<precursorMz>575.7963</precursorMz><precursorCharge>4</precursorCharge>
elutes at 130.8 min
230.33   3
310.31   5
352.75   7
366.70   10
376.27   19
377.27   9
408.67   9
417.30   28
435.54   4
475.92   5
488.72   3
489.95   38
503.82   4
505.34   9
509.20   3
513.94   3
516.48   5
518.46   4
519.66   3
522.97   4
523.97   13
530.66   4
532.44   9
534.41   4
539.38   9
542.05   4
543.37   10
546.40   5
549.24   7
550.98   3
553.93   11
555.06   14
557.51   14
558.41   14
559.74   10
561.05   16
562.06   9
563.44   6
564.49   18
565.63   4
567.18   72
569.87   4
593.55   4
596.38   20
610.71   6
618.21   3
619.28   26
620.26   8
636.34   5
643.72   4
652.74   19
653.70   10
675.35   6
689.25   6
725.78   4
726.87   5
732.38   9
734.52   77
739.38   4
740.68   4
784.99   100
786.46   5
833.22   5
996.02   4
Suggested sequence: [TMT6plex]-FQNLTYLEQQLEDHHR
Probability: 99%
Alternative assignments: nothing close
Modifications: a TMT 6/10/11-plex tag on the N-terminus | Elemental formula: C99[13C]4H155N28[15N]O31 | Explained intensity: 46% | Bonds covered: 7 of 15 | Taxon: Homo sapiens
Ions assigned:
* 417.30 = b5++
* 489.95 = y11+++
* 505.34 = b2
* 564.49 = y4
* 565.63 = y4 iso1
* 596.38 = y9++
* 619.28 = b3
* 620.26 = b3 iso1
* 652.74 = y10++
* 732.38 = b4
* 734.52 = y11++
* 784.99 = y12++

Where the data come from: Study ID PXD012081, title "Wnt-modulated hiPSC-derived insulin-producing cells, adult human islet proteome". Sample organism: Homo sapiens. Experimental condition: run type: fraction series; material: hiPSC-derived pancreatic endocrine cells and adult pancreatic islets (mixed in TMT pool); extract: basic pH reversed-phase peptide fraction. Digest: trypsin. MS/MS on Orbitrap Fusion, fragmentation by CID. Fragment m/z values are accurate only to about 0.5.